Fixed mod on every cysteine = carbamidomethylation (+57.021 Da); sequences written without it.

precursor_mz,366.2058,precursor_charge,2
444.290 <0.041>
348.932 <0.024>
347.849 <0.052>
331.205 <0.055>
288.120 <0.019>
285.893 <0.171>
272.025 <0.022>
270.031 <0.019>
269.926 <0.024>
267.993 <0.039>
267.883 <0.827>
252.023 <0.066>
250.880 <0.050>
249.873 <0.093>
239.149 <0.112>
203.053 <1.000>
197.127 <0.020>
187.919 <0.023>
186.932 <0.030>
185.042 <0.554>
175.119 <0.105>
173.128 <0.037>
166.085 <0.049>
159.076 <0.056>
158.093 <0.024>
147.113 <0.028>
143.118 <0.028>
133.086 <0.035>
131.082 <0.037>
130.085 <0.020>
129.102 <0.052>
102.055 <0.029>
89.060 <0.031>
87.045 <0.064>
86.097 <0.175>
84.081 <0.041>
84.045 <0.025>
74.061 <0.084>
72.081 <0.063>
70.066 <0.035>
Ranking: {"TGEIGVR": 0.95}
Modifications: none | Elemental formula: C30H54N10O11 | Theoretical neutral mass: 730.3974 Da | Explained intensity: 17% | Bond coverage: 4 of 6 | Protein: Rho guanine nucleotide exchange factor TIAM1 (Tiam1, Q60610) | Neutral mass: 730.397 Da
Explained peaks:
444.290 <0.041> [y4+]
348.932 <0.024> [unassigned]
347.849 <0.052> [unassigned]
331.205 <0.055> [y3+]
288.120 <0.019> [b3+]
285.893 <0.171> [unassigned]
272.025 <0.022> [unassigned]
270.031 <0.019> [unassigned]
269.926 <0.024> [unassigned]
267.993 <0.039> [unassigned]
267.883 <0.827> [unassigned]
252.023 <0.066> [unassigned]
250.880 <0.050> [unassigned]
249.873 <0.093> [unassigned]
239.149 <0.112> [unassigned]
203.053 <1.000> [unassigned]
197.127 <0.020> [unassigned]
187.919 <0.023> [unassigned]
186.932 <0.030> [unassigned]
185.042 <0.554> [unassigned]
175.119 <0.105> [y1+]
173.128 <0.037> [unassigned]
166.085 <0.049> [unassigned]
159.076 <0.056> [b2+]
158.093 <0.024> [y1-NH3+]
147.113 <0.028> [unassigned]
143.118 <0.028> [unassigned]
133.086 <0.035> [unassigned]
131.082 <0.037> [a2+]
130.085 <0.020> [unassigned]
129.102 <0.052> [unassigned]
102.055 <0.029> [imm E]
89.060 <0.031> [unassigned]
87.045 <0.064> [unassigned]
86.097 <0.175> [imm L/I]
84.081 <0.041> [unassigned]
84.045 <0.025> [imm E-H2O]
74.061 <0.084> [a1+]
72.081 <0.063> [imm V]
70.066 <0.035> [unassigned]

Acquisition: The biological material was derived from Mus musculus. Digest: trypsin. Setup: LTQ Orbitrap Velos, HCD.